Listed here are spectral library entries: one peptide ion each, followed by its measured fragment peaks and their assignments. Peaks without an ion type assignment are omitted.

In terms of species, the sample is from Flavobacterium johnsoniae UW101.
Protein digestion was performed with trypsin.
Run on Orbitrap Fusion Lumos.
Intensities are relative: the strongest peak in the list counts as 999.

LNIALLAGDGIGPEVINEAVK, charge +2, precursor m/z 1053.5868
157.132 78 int(IA-CO)
185.127 198 int(IA)
199.179 71 int(LL-CO)
200.138 125 a2
211.107 89 b2-NH3
227.101 93 int(PE)
227.174 110 int(LL)
228.133 999 b2
244.091 106 int(NE)
246.180 86 y2
284.123 164 int(GPE)
298.211 327 int(IAL)
299.170 407 int(NIA)
315.129 148 int(NEA)
317.217 95 y3
326.169 190 int(PEV)
341.216 581 b3
357.175 54 int(INE)
369.247 99 int(ALLA)
383.190 206 int(GPEV)
384.259 81 a4
395.227 288 b4-NH3
411.294 49 int(IALL)
412.253 692 b4
414.196 138 int(NEAV)
428.212 56 int(INEA)
428.248 62 y4-H2O
439.254 42 int(PEVI)
446.259 111 y4
497.342 142 a5
508.310 234 b5-NH3
525.337 330 b5
543.274 52 y5-NH3
553.295 93 int(PEVIN)
560.300 446 y5
621.393 62 b6-NH3
638.420 72 b6
673.384 303 y6
682.336 81 int(PEVINE)
692.429 58 b7-NH3
709.456 53 b7
772.451 145 y7
998.544 295 y9
1038.542 49 y10-NH3
1055.564 763 y10
1168.645 72 y11
1225.667 332 y12
1340.690 75 y13
1379.706 38 y14-H2O
1397.715 297 y14
1468.749 287 y15
1581.837 86 y16
1582.835 92 y16+i
Assignment confidence: almost certain